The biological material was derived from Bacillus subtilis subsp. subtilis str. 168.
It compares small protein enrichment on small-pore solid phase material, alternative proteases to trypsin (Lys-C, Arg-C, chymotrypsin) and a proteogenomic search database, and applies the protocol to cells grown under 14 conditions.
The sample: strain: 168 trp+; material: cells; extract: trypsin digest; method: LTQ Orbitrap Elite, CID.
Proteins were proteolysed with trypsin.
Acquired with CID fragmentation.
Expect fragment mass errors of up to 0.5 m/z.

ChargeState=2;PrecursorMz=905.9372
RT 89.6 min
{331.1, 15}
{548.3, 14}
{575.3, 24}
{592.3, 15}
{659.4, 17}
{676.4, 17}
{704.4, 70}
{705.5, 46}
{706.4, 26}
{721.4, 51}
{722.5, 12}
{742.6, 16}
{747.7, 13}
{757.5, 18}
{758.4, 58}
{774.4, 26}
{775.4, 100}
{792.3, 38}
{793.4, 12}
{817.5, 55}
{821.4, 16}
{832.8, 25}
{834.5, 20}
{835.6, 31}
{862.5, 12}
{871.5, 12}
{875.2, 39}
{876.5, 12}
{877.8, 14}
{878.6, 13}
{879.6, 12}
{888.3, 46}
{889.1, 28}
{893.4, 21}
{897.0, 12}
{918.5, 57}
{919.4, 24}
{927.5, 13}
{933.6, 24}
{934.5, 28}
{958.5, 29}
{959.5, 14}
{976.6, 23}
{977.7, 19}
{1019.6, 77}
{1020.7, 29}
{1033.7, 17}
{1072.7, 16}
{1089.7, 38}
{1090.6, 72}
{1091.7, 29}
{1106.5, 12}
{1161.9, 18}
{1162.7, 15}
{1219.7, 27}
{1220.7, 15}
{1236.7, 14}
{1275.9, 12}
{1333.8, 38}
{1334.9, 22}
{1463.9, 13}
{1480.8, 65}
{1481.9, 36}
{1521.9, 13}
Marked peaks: y(6) at 704.4 | y(7) +L at 817.5 | y(8) +T at 918.5 | y(9) +T at 1019.6 | y(10) +A at 1090.6 | y(11) +E at 1219.7 | y(12) +N at 1333.8 | y(13) +F at 1480.8 | b(2) +(+57.02)-LC(+57.02) at 331.1 | b(4) +FN at 592.3 | b(5) +E at 721.4 | b(6) +A at 792.3 | b(7) +T at 893.4 | b(10) +TLE at 1236.7 | b(6)-H2O at 774.4 | b(6)-NH3 at 775.4 | b(7)-NH3 at 876.5 | b(8)-H2O at 976.6 | b(4)-NH3 or y(5) at 575.3 | p-H2O++ at 897.0 | b(5) iso1 at 722.5 | b(6) iso1 at 793.4 | y(8) iso1 at 919.4 | y(9) iso1 at 1020.7 | y(10) iso1 at 1091.7 | y(11) iso1 at 1220.7 | y(12) iso1 at 1334.9 | y(13) iso1 at 1481.9
Top candidate: (+57.02)-LC(+57.02)FNEATTLENSNLK
Confidence: likely, 80%
Neutral mass: 1809.860 Da